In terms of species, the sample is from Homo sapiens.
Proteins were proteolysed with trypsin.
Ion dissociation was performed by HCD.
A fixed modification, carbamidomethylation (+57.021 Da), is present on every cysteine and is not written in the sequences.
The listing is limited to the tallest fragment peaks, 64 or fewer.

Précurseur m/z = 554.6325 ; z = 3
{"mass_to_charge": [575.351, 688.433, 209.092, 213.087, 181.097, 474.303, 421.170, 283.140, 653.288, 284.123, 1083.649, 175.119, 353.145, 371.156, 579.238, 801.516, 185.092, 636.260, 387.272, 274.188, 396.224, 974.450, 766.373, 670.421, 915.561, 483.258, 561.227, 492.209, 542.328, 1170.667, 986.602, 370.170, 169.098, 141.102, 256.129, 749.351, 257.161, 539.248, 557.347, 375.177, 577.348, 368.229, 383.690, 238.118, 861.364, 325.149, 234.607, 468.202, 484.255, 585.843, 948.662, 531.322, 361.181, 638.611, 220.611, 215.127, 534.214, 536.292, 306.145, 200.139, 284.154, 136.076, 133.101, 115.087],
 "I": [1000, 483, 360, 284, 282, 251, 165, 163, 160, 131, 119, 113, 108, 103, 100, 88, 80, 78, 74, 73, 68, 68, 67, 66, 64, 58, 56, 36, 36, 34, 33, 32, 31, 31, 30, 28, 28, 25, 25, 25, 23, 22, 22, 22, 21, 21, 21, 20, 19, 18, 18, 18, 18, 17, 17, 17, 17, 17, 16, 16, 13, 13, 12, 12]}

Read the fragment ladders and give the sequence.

The precursor has m/z 554.6325 and charge 3+, which gives a neutral mass of 1660.876 Da.

Starting from water plus a proton (19.018), the y series reads from the C-terminus:
y1 175.119: +156.101 = R
y2 274.188: +99.069 = V
y3 387.272: +113.084 = L/I
y4 474.303: +87.031 = S
y5 575.351: +101.048 = T
y6 688.433: +113.082 = L/I
y7 801.516: +113.083 = L/I
y8 915.561: +114.045 = N
y9 986.602: +71.041 = A
y10 1083.649: +97.047 = P
What is left from the last y ion to MH+: 578.23 = a gap of unknown composition

b-ion series, N-terminus onward, starting at 1.007 (a proton):
b2 209.092: +208.085 = possibly A + H
b3 306.145: +97.053 = P
b4 421.170: +115.025 = D
b5 492.209: +71.039 = A
b6 579.238: +87.029 = S
b(n) 861.364: +282.126 = a gap of unknown composition
b(n) 974.450: +113.086 = L/I

Partial sequence: <gap 208.085>PDASPANLLTSLVR. Mass does not tell L from I, so L stands for either.

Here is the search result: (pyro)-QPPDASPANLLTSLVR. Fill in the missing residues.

208.085 Da is (pyro)-QP, whose residues add up to 208.085.
The peptide's calculated mass is 1660.878 Da.

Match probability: 99%
Annotated peaks: [(175.119, "y1"), (274.188, "y2"), (387.272, "y3"), (474.303, "y4"), (575.351, "y5"), (688.433, "y6"), (801.516, "y7"), (915.561, "y8"), (986.602, "y9"), (1083.649, "y10"), (542.328, "y10(2+)"), (585.843, "y11(2+)"), (209.092, "b2"), (306.145, "b3"), (421.170, "b4"), (492.209, "b5"), (579.238, "b6"), (861.364, "b9"), (974.450, "b10"), (257.161, "y2-NH3"), (557.347, "y5-H2O"), (670.421, "y6-H2O"), (561.227, "b6-H2O"), (181.097, "a2"), (141.102, "int(PA-CO)"), (169.098, "int(PA)"), (185.092, "int(SP)"), (213.087, "int(PD)"), (238.118, "int(ASP-H2O)"), (256.129, "int(ASP)"), (283.140, "int(PAN)"), (284.123, "int(PDA)"), (370.170, "int(SPAN)"), (371.156, "int(PDAS)"), (396.224, "int(PANL)"), (539.248, "int(PDASPA)")]